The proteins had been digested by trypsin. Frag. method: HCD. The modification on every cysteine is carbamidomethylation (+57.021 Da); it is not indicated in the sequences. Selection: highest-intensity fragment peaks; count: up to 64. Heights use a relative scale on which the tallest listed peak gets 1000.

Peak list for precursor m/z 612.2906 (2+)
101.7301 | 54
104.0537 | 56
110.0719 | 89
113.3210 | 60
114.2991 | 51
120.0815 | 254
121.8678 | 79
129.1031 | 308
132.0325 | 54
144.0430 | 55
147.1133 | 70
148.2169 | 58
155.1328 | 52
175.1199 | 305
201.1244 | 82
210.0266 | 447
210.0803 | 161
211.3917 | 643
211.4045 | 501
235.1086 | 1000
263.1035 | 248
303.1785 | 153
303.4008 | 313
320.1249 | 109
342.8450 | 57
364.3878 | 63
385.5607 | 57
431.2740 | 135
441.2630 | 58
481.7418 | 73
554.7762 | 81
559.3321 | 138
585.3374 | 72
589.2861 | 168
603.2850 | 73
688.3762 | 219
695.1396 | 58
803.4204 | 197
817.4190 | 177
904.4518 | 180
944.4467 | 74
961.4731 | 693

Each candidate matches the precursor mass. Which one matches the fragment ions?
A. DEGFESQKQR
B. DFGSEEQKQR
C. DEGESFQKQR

Answer: B, DFGSEEQKQR.

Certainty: 0.99
Peak identities: 235.1086: a2 | 961.4731: y8 | 175.1199: y1 | 120.0815: F immonium | 263.1035: b2 | 688.3762: y5 | 904.4518: y7 | 817.4190: y6 | 303.1785: y2 | 559.3321: y4 | 431.2740: y3 | 320.1249: b3 | 554.7762: y9(2+) | 944.4467: y8-NH3 | 603.2850: precursor-H2O(2+)